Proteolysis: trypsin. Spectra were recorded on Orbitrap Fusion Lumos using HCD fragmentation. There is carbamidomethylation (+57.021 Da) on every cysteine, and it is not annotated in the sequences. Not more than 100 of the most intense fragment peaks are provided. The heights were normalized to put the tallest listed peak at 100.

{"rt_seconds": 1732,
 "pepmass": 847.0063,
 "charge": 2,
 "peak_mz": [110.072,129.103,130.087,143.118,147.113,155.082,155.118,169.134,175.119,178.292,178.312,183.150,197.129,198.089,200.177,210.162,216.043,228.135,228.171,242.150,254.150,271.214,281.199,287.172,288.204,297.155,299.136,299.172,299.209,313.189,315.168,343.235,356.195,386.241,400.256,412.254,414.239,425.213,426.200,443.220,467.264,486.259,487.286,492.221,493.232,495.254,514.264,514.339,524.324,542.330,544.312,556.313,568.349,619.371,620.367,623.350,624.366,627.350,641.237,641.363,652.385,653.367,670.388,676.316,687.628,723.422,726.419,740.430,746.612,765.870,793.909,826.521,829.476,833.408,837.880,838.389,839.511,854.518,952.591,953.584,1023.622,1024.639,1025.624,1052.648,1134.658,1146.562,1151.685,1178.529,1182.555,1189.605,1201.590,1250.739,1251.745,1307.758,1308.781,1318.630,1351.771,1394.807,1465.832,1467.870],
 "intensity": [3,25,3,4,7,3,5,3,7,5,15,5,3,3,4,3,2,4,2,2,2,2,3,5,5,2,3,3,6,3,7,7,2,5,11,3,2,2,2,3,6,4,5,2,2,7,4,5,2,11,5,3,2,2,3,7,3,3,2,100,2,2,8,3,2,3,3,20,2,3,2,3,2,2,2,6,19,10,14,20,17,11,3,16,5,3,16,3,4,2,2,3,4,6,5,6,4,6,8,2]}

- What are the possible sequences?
  KVASGVQAIVVPGSGPVK 0.99

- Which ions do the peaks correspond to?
  129.10 → y1-H2O
130.09 → y1-NH3
147.11 → y1
155.08 → internal-PG
169.13 → internal-VP-CO
197.13 → internal-VP
200.18 → a2
210.16 → b2-H2O
228.14 → internal-VQ
228.17 → b2
254.15 → internal-VPG
271.21 → a3
281.20 → b3-H2O
299.14 → internal-PGSG
299.17 → internal-VQA
299.21 → b3
313.19 → internal-QAI
315.17 → internal-VASG
343.24 → y3
356.20 → internal-GVQA
386.24 → b4
400.26 → y4
412.25 → internal-VQAI
487.29 → y5
495.25 → internal-PGSGPV
514.34 → a6
524.32 → b6-H2O
542.33 → b6
544.31 → y6
623.35 → y7-H2O
641.36 → y7
652.39 → b7-H2O
653.37 → b7-NH3
670.39 → b7
723.42 → b8-H2O
740.43 → y8
826.52 → a9
839.51 → y9
854.52 → b9
952.59 → y10
953.58 → b10
1023.62 → y11
1052.65 → b11
1134.66 → y12-NH3
1151.69 → y12
1250.74 → y13
1251.75 → y13 iso1
1307.76 → y14
1394.81 → y15
1465.83 → y16

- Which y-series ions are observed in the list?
  y1, y3, y4, y5, y6, y7, y8, y9, y10, y11, y12, y13, y14, y15 and y16.

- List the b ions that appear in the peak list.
  b2, b3, b4, b6, b7, b9, b10 and b11.